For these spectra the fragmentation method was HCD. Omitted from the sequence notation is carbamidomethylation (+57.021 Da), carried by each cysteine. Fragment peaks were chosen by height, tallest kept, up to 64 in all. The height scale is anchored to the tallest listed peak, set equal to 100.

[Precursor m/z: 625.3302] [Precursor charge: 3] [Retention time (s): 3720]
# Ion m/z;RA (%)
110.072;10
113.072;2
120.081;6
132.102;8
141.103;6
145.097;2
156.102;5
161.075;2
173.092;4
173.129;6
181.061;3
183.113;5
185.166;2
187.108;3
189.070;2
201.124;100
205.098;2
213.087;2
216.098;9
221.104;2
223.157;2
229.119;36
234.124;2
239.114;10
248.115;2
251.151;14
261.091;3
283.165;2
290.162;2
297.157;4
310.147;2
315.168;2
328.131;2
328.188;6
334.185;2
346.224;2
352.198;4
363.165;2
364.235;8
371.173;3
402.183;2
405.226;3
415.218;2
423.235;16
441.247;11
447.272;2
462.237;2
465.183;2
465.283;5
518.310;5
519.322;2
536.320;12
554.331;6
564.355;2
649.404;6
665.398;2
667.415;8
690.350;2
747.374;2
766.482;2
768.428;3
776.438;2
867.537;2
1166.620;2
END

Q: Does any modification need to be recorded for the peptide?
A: No modification to report.

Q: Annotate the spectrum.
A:
a2: 201.12
b2: 229.12
y4-H2O: 423.24
int LH: 251.15
y5-H2O: 536.32
y4: 441.25
int HT: 239.11
immonium H: 110.07
int SQ: 216.10
y6: 667.42
y1: 132.10
int ILH: 364.24
b3: 328.19
y5: 554.33
immonium F: 120.08
y6-H2O: 649.40
int ILHT: 465.28
int LHT: 352.20
int VSQ-H2O: 297.16
int TA: 173.09
int ME: 261.09
int VS: 187.11
int VSQ: 315.17
y7: 766.48
int GM: 189.07
int GM-CO: 161.08
int SQF: 363.17
b4: 415.22
int HT-H2O: 221.10
b7: 747.37
int FG: 205.10
y8: 867.54
int TA-CO: 145.10
int LH-CO: 223.16
b6: 690.35
y11-H2O: 1166.62
int FGME: 465.18
int VSQF: 462.24

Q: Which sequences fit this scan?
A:
#1 DIVSQFGMETVILHTAL, 0.99

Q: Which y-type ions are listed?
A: y1, y4, y5, y6, y7 and y8.

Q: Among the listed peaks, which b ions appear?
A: b2, b3, b4, b6 and b7.